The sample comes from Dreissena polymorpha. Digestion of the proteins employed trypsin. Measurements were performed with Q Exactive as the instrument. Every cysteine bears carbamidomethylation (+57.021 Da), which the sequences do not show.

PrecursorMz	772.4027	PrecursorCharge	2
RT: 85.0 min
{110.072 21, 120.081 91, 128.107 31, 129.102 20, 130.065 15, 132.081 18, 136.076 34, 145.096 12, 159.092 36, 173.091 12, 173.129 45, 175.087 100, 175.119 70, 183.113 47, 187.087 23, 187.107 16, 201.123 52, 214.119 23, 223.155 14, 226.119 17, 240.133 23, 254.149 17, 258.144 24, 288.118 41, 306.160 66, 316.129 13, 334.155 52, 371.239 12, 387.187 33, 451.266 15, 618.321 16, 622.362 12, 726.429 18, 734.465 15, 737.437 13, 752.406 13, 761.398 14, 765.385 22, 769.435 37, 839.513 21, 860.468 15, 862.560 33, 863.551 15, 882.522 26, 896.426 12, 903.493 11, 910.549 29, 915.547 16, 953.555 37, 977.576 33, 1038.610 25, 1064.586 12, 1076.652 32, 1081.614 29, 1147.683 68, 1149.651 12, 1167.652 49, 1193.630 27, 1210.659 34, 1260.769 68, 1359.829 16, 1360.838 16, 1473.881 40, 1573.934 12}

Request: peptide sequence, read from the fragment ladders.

The uncharged mass of the precursor at m/z 772.4027 (2+) is 1542.791 Da.

y series, reading in from the C-terminus, initial value water plus a proton (19.018):
y1 175.119: +156.101 = R
y3 451.266: +276.147 = a gap that fits L/I + Y (order open)
y4 622.362: +171.096 = K(+43.01)
y5 769.435: +147.073 = F
y6 882.522: +113.087 = L/I
y7 953.555: +71.033 = A
y8 1081.614: +128.059 = Q
y9 1210.659: +129.045 = E
Step from the final y ion to the whole peptide (MH+): 333.14 = a gap that fits F + W (order open)

The steps fix (333.14 Da)EQALFK(carb)(276.147 Da)R, where a mass stands for residues that they leave open. Any L could be I.

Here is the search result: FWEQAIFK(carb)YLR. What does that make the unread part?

FW weighs 333.148, for the gap of 333.14.
YL weighs 276.147, for the gap of 276.147.
Its calculated mass is 1542.798 Da, and the precursor gives 1542.791.

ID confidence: highly likely
Fragment annotation: 120.081 [Imm-F]; 136.076 [Imm-Y]; 159.092 [Imm-W]; 175.119 [y(1)]; 306.160 [a(2)]; 334.155 [b(2)]; 451.266 [y(3)]; 622.362 [y(4)]; 752.406 [y(5)-NH3]; 769.435 [y(5)]; 882.522 [y(6)]; 953.555 [y(7)]; 1064.586 [y(8)-NH3]; 1081.614 [y(8)]; 1193.630 [y(9)-NH3]; 1210.659 [y(9)]